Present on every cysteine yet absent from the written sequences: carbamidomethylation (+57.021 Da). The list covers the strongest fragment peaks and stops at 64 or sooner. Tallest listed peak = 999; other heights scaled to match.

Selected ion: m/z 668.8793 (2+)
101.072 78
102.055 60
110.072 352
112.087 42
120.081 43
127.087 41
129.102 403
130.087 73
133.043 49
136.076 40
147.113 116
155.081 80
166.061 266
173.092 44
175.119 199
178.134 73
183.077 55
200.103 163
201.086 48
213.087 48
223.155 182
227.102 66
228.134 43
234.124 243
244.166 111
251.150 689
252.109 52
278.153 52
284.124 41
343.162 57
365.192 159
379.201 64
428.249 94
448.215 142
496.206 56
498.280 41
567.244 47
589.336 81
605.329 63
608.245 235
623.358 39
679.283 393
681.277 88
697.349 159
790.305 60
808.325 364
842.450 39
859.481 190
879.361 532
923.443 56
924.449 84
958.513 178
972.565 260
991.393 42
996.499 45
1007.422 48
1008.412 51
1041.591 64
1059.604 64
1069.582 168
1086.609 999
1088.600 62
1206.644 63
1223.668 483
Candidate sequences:
1. LHNINRPLTMK | 0.99
Molecular formula: C58H101N19O15S
Monoisotopic mass: 1335.7445 Da
Matched intensity: 50%
Neutral mass: 1335.744 Da
Order not fixed by the main ion series: N5-R6, P7-L8
Identified fragments:
101.072 78 unassigned
102.055 60 unassigned
110.072 352 imm(H)
112.087 42 imm(R-17)
120.081 43 unassigned
127.087 41 unassigned
129.102 403 y1-18
130.087 73 y1-17
133.043 49 unassigned
136.076 40 unassigned
147.113 116 y1
155.081 80 unassigned
166.061 266 unassigned
173.092 44 unassigned
175.119 199 unassigned
178.134 73 unassigned
183.077 55 unassigned
200.103 163 unassigned
201.086 48 unassigned
213.087 48 unassigned
223.155 182 a2
227.102 66 unassigned
228.134 43 int. NI
234.124 243 unassigned
244.166 111 unassigned
251.150 689 b2
252.109 52 int. HN
278.153 52 y2
284.124 41 unassigned
343.162 57 unassigned
365.192 159 b3
379.201 64 y3
428.249 94 unassigned
448.215 142 unassigned
496.206 56 unassigned
498.280 41 int. NINR
567.244 47 unassigned
589.336 81 y5
605.329 63 unassigned
608.245 235 unassigned
623.358 39 unassigned
679.283 393 unassigned
681.277 88 unassigned
697.349 159 unassigned
790.305 60 unassigned
808.325 364 unassigned
842.450 39 y7-17
859.481 190 y7
879.361 532 unassigned
923.443 56 unassigned
924.449 84 unassigned
958.513 178 unassigned
972.565 260 y8
991.393 42 unassigned
996.499 45 unassigned
1007.422 48 unassigned
1008.412 51 unassigned
1041.591 64 b9-18
1059.604 64 b9
1069.582 168 y9-17
1086.609 999 y9
1088.600 62 unassigned
1206.644 63 y10-17
1223.668 483 y10

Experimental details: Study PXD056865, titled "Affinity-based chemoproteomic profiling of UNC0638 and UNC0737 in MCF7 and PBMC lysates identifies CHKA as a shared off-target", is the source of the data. The specimen is from Homo sapiens. Sample details: strain: MCF7; material: whole cell lysate; extract: affinity pull-down on immobilised UNC0965 (biotinylated UNC0638). The digesting enzyme was trypsin. Acquisition was done on Q Exactive. Fragment peaks have been charge-reduced to 1+ wherever their charge could be determined.